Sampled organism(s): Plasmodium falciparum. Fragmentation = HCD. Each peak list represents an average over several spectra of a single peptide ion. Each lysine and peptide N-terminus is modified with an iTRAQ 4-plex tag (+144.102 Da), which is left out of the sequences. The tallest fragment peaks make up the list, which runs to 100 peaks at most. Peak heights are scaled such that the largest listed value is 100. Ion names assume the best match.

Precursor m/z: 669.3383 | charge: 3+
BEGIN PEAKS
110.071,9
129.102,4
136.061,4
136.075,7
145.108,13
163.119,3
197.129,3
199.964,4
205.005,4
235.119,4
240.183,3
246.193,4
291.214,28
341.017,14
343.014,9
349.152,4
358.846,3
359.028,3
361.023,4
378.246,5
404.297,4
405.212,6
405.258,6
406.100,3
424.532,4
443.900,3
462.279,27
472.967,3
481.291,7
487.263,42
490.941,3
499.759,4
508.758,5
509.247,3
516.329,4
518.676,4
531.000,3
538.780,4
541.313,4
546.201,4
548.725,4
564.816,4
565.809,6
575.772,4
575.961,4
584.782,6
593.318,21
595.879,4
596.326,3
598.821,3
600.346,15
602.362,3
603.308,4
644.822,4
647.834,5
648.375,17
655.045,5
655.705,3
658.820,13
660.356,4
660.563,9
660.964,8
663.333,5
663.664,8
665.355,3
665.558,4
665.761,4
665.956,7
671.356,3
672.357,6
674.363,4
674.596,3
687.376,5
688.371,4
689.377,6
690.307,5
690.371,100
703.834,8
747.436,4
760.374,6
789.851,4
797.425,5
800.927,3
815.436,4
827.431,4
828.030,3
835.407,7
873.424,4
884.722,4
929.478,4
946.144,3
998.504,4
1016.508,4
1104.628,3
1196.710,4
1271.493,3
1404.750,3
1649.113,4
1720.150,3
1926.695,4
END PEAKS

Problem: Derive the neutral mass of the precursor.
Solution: Neutral mass: 2004.993 Da; formula: (m/z − 1.00728) × 3.

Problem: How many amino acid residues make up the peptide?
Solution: 15 residues long.

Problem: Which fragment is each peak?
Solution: 291.214 [y1 +K], 405.258 [y2 +N], 462.279 [y3 +G], 593.318 [y4 +M], 690.371 [y5 +P], 827.431 [y6 +H], 703.834 [y11++], 760.374 [y12++ +I], 487.263 [b3 +LND], 600.346 [b4 +I], 687.376 [b5 +S], 815.436 [b6 +Q], 929.478 [b7 +N], 1016.508 [b8 +S], 658.820 [b10++ +YH], 797.425 [b6-H2O], 998.504 [b8-H2O], 663.333 [precursor-H2O+++], 663.664 [precursor-NH3+++], 235.119 [HP internal], 110.071 [H immonium], 136.075 [Y immonium], 145.108 [tag ion], 688.371 [b5 iso1]

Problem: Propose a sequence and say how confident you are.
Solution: LNDISQNSYHPMGNK
Match probability: 99%